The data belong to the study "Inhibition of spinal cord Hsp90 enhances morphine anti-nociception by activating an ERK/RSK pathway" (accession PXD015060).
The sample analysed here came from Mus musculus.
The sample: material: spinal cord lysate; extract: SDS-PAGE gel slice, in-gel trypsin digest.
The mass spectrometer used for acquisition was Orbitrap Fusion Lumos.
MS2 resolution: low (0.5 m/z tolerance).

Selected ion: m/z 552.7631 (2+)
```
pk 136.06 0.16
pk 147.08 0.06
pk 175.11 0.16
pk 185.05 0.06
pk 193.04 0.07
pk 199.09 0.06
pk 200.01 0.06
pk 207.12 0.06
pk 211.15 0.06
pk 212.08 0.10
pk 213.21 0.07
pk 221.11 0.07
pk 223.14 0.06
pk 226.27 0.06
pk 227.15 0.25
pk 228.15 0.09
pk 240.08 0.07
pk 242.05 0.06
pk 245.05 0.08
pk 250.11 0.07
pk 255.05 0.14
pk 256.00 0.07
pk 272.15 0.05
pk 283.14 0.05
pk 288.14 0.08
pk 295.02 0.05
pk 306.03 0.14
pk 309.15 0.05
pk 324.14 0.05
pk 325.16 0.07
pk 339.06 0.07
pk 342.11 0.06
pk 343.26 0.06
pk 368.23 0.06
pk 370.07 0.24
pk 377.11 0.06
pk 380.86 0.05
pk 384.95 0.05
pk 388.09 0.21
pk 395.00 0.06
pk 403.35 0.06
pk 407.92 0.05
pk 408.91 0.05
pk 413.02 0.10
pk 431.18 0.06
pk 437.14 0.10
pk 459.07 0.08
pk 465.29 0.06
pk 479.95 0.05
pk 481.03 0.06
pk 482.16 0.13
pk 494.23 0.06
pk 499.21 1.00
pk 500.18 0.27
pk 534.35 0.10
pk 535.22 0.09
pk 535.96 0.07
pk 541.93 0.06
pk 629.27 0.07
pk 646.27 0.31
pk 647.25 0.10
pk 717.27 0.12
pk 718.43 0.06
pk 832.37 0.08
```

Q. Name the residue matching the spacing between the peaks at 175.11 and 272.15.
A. The spacing of 97.04 matches proline (P), whose residue mass is 97.05.

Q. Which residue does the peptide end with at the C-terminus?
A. Arginine, R.

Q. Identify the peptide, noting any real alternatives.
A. (ac)-S(ph)AGREPLPR, confident

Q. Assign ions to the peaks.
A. [(175.11, "y1 +R"), (272.15, "y2 +P"), (482.16, "y4 +PL"), (306.03, "y5^2 +E"), (413.02, "y7^2 +GR"), (494.23, "b4"), (255.05, "y2-NH3"), (465.29, "y4-NH3"), (240.08, "b3-H3PO4"), (832.37, "b8-H3PO4")]

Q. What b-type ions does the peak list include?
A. b4.

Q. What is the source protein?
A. RNA-binding protein 15 (Rbm15, Q0VBL3), residues 3 to 11.